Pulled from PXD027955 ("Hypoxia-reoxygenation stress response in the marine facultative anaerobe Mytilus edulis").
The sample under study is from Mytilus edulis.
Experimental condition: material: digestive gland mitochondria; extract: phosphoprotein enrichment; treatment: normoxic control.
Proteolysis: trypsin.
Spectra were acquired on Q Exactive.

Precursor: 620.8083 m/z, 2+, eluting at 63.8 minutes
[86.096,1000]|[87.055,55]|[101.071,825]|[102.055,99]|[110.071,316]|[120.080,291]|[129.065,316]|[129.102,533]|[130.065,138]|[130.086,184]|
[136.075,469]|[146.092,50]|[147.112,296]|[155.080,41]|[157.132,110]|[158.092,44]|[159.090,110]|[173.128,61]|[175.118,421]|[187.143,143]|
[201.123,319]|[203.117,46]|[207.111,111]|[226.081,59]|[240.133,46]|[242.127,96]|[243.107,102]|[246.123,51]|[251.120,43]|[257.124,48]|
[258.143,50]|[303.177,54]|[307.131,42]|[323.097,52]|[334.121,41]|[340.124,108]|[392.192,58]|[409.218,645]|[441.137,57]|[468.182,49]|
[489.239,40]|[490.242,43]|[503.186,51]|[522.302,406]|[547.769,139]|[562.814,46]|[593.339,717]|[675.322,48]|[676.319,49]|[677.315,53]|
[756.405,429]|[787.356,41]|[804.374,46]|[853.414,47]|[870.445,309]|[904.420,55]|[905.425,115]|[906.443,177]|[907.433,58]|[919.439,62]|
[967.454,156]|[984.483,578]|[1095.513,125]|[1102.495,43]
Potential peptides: {"GAQNNYAISFR": 0.99}
Mods: none | Calculated monoisotopic mass: 1239.5996 Da | Error: +1.9 ppm | Intensity explained: 67% | From protein: Phosphoinositide phospholipase C (MEDL_50967, A0A8S3U4V6) | Location: 663-673 | Neutral mass: 1239.602 Da
Matched peaks:
[86.096,1000] [immonium L/I]|[87.055,55] [immonium N]|[101.071,825] [a_2]|[102.055,99] [?]|[110.071,316] [?]|[120.080,291] [immonium F]|[129.065,316] [b_2]|[129.102,533] [?]|[130.065,138] [?]|[130.086,184] [?]|
[136.075,469] [immonium Y]|[146.092,50] [?]|[147.112,296] [?]|[155.080,41] [?]|[157.132,110] [?]|[158.092,44] [y_1-NH3]|[159.090,110] [?]|[173.128,61] [internal IS-CO]|[175.118,421] [y_1]|[187.143,143] [?]|
[201.123,319] [internal IS]|[203.117,46] [?]|[207.111,111] [?]|[226.081,59] [?]|[240.133,46] [?]|[242.127,96] [?]|[243.107,102] [internal QN]|[246.123,51] [?]|[251.120,43] [?]|[257.124,48] [b_3]|
[258.143,50] [?]|[303.177,54] [?]|[307.131,42] [?]|[323.097,52] [?]|[334.121,41] [?]|[340.124,108] [?]|[392.192,58] [y_3-NH3]|[409.218,645] [y_3]|[441.137,57] [?]|[468.182,49] [b_5-NH3]|
[489.239,40] [?]|[490.242,43] [?]|[503.186,51] [?]|[522.302,406] [y_4]|[547.769,139] [y_9-H2O 2+]|[562.814,46] [?]|[593.339,717] [y_5]|[675.322,48] [?]|[676.319,49] [?]|[677.315,53] [?]|
[756.405,429] [y_6]|[787.356,41] [?]|[804.374,46] [?]|[853.414,47] [y_7-NH3]|[870.445,309] [y_7]|[904.420,55] [?]|[905.425,115] [?]|[906.443,177] [?]|[907.433,58] [?]|[919.439,62] [?]|
[967.454,156] [y_8-NH3]|[984.483,578] [y_8]|[1095.513,125] [y_9-NH3]|[1102.495,43] [?]